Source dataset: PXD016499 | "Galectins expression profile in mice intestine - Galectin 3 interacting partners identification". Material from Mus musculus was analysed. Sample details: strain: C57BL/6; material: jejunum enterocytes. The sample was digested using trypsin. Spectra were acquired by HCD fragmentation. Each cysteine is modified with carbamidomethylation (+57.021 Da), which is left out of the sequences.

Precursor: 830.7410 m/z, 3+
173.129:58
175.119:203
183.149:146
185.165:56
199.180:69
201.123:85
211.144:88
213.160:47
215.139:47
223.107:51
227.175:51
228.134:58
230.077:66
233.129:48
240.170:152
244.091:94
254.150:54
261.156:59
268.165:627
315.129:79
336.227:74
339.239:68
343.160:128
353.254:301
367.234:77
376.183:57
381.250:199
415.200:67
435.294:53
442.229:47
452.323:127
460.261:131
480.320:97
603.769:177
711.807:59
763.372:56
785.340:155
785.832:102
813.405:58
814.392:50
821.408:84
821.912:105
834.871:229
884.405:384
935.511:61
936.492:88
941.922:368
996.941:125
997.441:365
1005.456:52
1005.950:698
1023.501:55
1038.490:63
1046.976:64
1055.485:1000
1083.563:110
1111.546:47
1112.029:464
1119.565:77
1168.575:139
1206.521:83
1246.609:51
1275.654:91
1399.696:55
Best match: GPLLVQDVVFTDEM[+15.9949]AHFDRER - almost certain
Modifications: oxidation on M14 | Chemical formula: C109H168N30O35S | Monoisotopic mass: 2489.2009 Da | Precursor mass error: +0.1 ppm | Cleavages seen: 12 of 20 | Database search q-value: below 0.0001 | Neutral mass: 2489.201 Da | Order taken from the database: G1-P2, T11-D12, E13-D18, R19-E20
Labelled peaks: 175.119 (y1) | 183.149 (int. PL-CO) | 185.165 (int. LV-CO) | 199.180 (int. LL-CO) | 211.144 (int. PL) | 213.160 (int. LV) | 227.175 (int. LL) | 228.134 (int. VQ) | 240.170 (a3) | 244.091 (int. QD) | 268.165 (b3) | 343.160 (int. VQD) | 353.254 (a4) | 381.250 (b4) | 442.229 (int. VQDV) | 452.323 (a5) | 460.261 (y3) | 480.320 (b5) | 603.769 (y9++) | 711.807 (y11++) | 785.340 (y12++) | 834.871 (y13++) | 884.405 (y14++) | 941.922 (y15++) | 996.941 (y16-H2O++) | 997.441 (y16-NH3++) | 1005.950 (y16++) | 1046.976 (y17-NH3++) | 1055.485 (y17++) | 1112.029 (y18++) | 1168.575 (y19++) | 1206.521 (y9)